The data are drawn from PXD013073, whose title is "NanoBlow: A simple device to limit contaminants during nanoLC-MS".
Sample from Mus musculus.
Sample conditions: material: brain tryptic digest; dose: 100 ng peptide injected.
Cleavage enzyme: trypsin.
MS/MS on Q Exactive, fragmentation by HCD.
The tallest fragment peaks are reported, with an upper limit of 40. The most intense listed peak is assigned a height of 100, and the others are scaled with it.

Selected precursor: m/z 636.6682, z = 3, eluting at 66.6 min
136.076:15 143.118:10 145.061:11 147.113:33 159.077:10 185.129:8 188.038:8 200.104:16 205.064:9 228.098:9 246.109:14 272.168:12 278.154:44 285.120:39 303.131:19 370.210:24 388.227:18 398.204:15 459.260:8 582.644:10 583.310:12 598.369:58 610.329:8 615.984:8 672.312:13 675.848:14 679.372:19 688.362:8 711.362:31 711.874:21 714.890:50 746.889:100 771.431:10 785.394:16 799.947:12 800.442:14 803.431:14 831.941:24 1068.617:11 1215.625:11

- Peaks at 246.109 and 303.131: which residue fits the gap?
  The peaks are 57.022 apart, matching glycine (G) with residue mass 57.021.

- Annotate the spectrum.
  {"y1 +K": 147.113, "y2 +M": 278.154, "y10++": 610.329, "y11++ +M": 675.848, "y13++ +AA": 746.889, "y14++ +I": 803.431, "y15++ +G": 831.941, "b2 +SG": 145.061, "b3 +T": 246.109, "b4 +G": 303.131, "y13-CH4SO++": 714.890, "y14-CH4SO++": 771.431, "y15-CH4SO++": 799.947, "b3-H2O": 228.098, "b4-H2O": 285.120, "b5-H2O": 398.204, "int. GT": 159.077, "int. IA": 185.129, "y15-CH4SO++ isotope": 800.442}

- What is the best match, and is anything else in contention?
  SGTGIAAMSVM[+15.9949]RPELIMK, good, 90% or SGTGIAAM[+15.9949]SVMRPELIMK, speculative, 5%
These differ only in where the modification sits.

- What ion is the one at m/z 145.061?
  The peak at m/z 145.061 is assigned to b2, which represents the first 2 residues (SG), charge 1+.

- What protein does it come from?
  V-type proton ATPase 16 kDa proteolipid subunit c (Atp6v0c, P63082), residues 37 to 54.

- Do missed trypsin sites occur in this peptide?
  None.

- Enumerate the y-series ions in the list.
  y1, y2, y10, y11, y13, y14 and y15.